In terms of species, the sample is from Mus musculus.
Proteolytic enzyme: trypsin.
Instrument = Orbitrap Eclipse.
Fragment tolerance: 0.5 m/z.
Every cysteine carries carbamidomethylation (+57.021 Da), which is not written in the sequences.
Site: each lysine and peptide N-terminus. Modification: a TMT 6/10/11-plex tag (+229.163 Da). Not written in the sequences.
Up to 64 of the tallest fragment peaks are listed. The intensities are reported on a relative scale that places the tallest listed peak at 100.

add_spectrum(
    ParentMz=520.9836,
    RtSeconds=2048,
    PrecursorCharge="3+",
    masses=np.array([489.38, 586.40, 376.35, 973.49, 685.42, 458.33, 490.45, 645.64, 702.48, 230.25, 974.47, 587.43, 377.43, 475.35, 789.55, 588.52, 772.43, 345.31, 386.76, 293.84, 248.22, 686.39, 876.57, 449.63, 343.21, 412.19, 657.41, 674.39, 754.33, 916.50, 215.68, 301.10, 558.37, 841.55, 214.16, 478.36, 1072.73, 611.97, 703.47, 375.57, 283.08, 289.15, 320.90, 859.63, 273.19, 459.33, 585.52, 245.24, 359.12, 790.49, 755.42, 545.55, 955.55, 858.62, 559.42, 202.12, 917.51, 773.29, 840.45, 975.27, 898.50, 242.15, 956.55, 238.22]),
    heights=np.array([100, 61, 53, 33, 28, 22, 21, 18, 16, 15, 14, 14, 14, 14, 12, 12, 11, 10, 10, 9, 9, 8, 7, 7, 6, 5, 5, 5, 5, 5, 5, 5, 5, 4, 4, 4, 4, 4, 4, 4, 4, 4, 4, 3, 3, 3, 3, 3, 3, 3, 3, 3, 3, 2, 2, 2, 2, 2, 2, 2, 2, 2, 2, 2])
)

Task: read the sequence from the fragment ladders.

The neutral mass calculated from the precursor m/z 520.9836 and charge 3+ is 1559.929 Da.

y series (read from the C-terminus; start 19.018, water plus a proton):
y1 376.35: +357.33 = K(+229.16)
y2 489.38: +113.03 = L/I
y3 588.52: +99.14 = V
y4 645.64: +57.12 = G
y5 702.48: +56.84 = G
y6 789.55: +87.07 = S
y7 876.57: +87.02 = S
The whole peptide (MH+) lies 684.37 above the last y ion, matching a gap that this step does not resolve

Here is the b series, read from the N-terminus and starting from a proton (1.007):
b1 345.31: +344.30 = D with the terminal +229.16
b2 458.33: +113.02 = L/I
b3 586.40: +128.07 = Q
b4 685.42: +99.02 = V
b5 772.43: +87.01 = S
b7 916.50: +144.07 = maybe G + S; order not shown
b8 973.49: +56.99 = G
b9 1072.73: +99.24 = V
From the last b ion to the whole peptide (MH+, less water): 470.20 = maybe K(+229.16) + L/I; order not shown

The matching sequence is DIQVSSGGVLK, which has a calculated mass of 1559.929 Da. The masses do not tell L from I, so that choice is not read from the ladders.

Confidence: 99%
Fragment assignments:
376.35 → y1
489.38 → y2
245.24 → y2^2
588.52 → y3
645.64 → y4
702.48 → y5
789.55 → y6
876.57 → y7
345.31 → b1
458.33 → b2
586.40 → b3
293.84 → b3^2
685.42 → b4
772.43 → b5
916.50 → b7
973.49 → b8
1072.73 → b9
898.50 → b7-H2O
955.55 → b8-H2O
478.36 → b8-H2O^2
558.37 → a3
657.41 → a4
377.43 → y1 iso1
459.33 → b2 iso1
490.45 → y2 iso1
587.43 → b3 iso1
686.39 → b4 iso1
703.47 → y5 iso1
773.29 → b5 iso1
790.49 → y6 iso1
917.51 → b7 iso1
974.47 → b8 iso1